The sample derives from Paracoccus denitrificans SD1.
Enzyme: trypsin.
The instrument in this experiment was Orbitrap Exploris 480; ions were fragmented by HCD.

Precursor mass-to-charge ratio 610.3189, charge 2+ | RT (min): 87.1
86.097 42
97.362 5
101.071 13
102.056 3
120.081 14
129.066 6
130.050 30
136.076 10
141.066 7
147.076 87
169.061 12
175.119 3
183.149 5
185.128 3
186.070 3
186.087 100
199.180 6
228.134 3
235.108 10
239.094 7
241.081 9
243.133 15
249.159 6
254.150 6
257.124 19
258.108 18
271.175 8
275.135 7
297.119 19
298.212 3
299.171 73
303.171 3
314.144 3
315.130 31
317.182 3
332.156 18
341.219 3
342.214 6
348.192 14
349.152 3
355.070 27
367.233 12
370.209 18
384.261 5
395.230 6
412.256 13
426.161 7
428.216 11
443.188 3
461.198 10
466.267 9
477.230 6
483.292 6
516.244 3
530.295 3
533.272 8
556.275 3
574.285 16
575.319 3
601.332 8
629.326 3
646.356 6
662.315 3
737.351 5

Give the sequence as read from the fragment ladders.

The precursor, m/z 610.3189 with charge state 2+, has neutral mass 1218.623 Da.

y series, C-terminal residue first, counted from water plus a proton (19.018):
y1 147.076: +128.058 = Q
y2 275.135: +128.059 = Q
y3 332.156: +57.021 = G
y4 461.198: +129.042 = E
y5 574.285: +113.087 = L/I
y6 737.351: +163.066 = Y
MH+ exceeds the last y ion by 482.28, corresponding to an unresolved gap

b ladder, starting at 1.007 for a proton, read from the N-terminus:
b2 186.087: +185.080 = a gap that may be A + N, or G + Q (this step gives no order)
b3 299.171: +113.084 = L/I
b4 412.256: +113.085 = L/I
b5 483.292: +71.036 = A
b6 646.356: +163.064 = Y

Together the steps give (185.080 Da)LLAYLEGQQ, with each open stretch written as its mass. I and L are not distinguished.

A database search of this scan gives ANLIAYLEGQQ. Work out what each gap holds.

185.080: AN, 185.080 by calculation
Peptide mass: 1218.624 Da (calculated).

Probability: 99%
Assignments: 186.087 is b2, 147.076 is y1, 299.171 is b3, 86.097 is L/I immonium, 315.130 is y3-NH3, 130.050 is y1-NH3, 257.124 is y2-H2O, 258.108 is y2-NH3, 332.156 is y3, 574.285 is y5, 243.133 is LE internal, 348.192 is IAY internal, 412.256 is b4, 101.071 is Q immonium, 169.061 is b2-NH3, 428.216 is LEGQ internal, 136.076 is Y immonium, 235.108 is AY internal, 461.198 is y4, 466.267 is b5-NH3, 271.175 is a3, 275.135 is y2, 646.356 is b6, 395.230 is b4-NH3, 129.066 is y1-H2O, 483.292 is b5, 384.261 is a4, 737.351 is y6, 185.128 is IA internal, 298.212 is LIA internal, 443.188 is y4-H2O, 228.134 is NL internal, 341.219 is NLI internal, 629.326 is b6-NH3, 102.056 is E immonium, 314.144 is y3-H2O, 556.275 is y5-H2O